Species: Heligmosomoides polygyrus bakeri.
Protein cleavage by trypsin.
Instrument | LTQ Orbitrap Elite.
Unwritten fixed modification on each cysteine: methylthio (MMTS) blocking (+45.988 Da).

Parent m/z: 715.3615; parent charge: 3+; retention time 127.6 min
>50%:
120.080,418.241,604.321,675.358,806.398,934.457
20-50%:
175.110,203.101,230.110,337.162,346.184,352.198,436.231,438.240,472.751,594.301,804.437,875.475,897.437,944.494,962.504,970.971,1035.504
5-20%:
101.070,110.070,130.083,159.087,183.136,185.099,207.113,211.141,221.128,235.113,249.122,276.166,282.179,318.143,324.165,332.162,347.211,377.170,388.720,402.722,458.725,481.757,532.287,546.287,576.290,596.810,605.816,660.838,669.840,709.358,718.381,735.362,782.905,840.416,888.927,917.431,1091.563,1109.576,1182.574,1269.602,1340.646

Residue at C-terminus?
Arginine (R)

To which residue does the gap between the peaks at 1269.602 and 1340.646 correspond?
Spacing 71.044 -> alanine (A), residue mass 71.037.

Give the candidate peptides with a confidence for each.
AQHVGTPIASFTQMAWAATR (confidence 0.99)

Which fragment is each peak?
| m/z | ion |
|---|---|
| 101.070 | imm Q |
| 110.070 | imm H |
| 120.080 | imm F |
| 221.128 | int FT-CO |
| 249.122 | int FT |
| 276.166 | y2 |
| 282.179 | int PIA |
| 337.162 | b3 |
| 346.184 | b7^2 |
| 402.722 | b8^2 |
| 418.241 | y4 |
| 436.231 | b4 |
| 438.240 | b9^2 |
| 458.725 | y8-H2O^2 |
| 472.751 | b10-H2O^2 |
| 481.757 | b10^2 |
| 546.287 | b11-H2O^2 |
| 576.290 | b6-H2O |
| 594.301 | b6 |
| 596.810 | b12-H2O^2 |
| 604.321 | y5 |
| 605.816 | b12^2 |
| 660.838 | b13-H2O^2 |
| 669.840 | b13^2 |
| 675.358 | y6 |
| 709.358 | p-H2O^3 |
| 735.362 | b14^2 |
| 804.437 | b8 |
| 806.398 | y7 |
| 875.475 | b9 |
| 917.431 | y8-NH3 |
| 934.457 | y8 |
| 944.494 | b10-H2O |
| 962.504 | b10 |
| 1035.504 | y9 |
| 1091.563 | b11-H2O |
| 1109.576 | b11 |
| 1182.574 | y10 |
| 1269.602 | y11 |
| 1340.646 | y12 |

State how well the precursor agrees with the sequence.
With a calculated m/z of 715.3617, the error comes to -0.3 ppm.

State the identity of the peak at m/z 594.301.
It is b6 at m/z 594.301: the first 6 residues (AQHVGT), charge 1+.

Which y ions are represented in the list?
y2, y4, y5, y6, y7, y8, y9, y10, y11 and y12.